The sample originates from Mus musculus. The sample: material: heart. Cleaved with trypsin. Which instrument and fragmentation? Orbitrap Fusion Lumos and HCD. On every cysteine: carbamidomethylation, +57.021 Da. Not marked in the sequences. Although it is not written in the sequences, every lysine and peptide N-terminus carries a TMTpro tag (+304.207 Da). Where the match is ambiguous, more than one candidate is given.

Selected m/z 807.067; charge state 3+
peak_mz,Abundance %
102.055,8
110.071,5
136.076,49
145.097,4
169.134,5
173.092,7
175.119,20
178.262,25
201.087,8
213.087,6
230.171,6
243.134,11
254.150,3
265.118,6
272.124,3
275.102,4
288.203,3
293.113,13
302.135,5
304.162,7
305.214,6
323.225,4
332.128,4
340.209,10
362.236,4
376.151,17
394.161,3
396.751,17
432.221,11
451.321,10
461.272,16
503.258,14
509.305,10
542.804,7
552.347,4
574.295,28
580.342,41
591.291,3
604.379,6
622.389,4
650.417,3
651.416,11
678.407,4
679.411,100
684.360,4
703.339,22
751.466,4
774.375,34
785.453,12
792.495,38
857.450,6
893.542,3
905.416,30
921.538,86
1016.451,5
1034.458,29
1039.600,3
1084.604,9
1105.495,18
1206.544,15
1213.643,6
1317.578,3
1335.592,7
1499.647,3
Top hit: GFAVLEYETAEMAEAAQER (0.99)
Molecular formula: C99[13C]7H164N24[15N]2O36S; Monoisotopic mass: 2418.1698 Da; Backbone bonds with an ion: 18 of 18; Measured neutral mass: 2418.179 Da
Peak annotations: 175.12 y1, 304.16 y2, 432.22 y3, 503.26 y4, 574.30 y5, 703.34 y6, 774.38 y7, 905.42 y8, 1034.46 y9, 1105.50 y10, 1206.54 y11, 1335.59 y12, 362.24 b1, 509.31 b2, 580.34 b3, 679.41 b4, 792.50 b5, 921.54 b6, 1084.60 b7, 1213.64 b8, 1016.45 y9-18, 1317.58 y12-18, 552.35 a3, 651.42 a4, 893.54 a6, 145.10 internal TA-28, 173.09 internal TA, 201.09 internal AE, 243.13 internal LE, 265.12 internal EY-28, 272.12 internal AEA, 275.10 internal EY-18, 293.11 internal EY, 302.14 internal ETA, 332.13 internal AEM, 376.15 internal YET-18, 394.16 internal YET, 102.06 E immonium, 136.08 Y immonium, 305.21 cleaved tag